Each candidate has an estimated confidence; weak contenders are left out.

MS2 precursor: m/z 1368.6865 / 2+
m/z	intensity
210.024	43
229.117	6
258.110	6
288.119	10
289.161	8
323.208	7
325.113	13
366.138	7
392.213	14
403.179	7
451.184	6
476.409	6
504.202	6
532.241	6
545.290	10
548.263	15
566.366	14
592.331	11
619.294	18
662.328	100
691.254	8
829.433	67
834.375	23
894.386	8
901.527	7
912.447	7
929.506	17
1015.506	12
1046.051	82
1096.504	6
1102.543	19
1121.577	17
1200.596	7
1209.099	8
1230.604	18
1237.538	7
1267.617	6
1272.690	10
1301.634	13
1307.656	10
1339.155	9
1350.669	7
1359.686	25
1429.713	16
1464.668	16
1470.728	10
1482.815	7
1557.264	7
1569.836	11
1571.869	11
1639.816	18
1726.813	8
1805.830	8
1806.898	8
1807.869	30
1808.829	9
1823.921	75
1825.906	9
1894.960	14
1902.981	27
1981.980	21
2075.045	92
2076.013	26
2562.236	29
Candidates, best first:
#1 VGYNPDK[+42.0470]IPFVPISGFEGDNMIER: low
Measured neutral mass: 2735.358 Da
Assigned peaks:
662.33 y5
834.38 y7
929.51 b8
1046.05 y18++
1200.60 y21-NH3++
1209.10 y21++
1272.69 b11
1359.69 prec-H2O++
1464.67 y13
1482.82 b13
1569.84 b14
1807.87 y16
1902.98 b17
2075.05 b19
2562.24 b23

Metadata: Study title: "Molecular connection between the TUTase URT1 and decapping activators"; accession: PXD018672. The sample was prepared from Arabidopsis thaliana. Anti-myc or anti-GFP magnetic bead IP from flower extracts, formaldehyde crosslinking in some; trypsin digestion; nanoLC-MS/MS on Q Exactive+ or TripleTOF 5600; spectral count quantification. Peptides were generated by digestion with trypsin.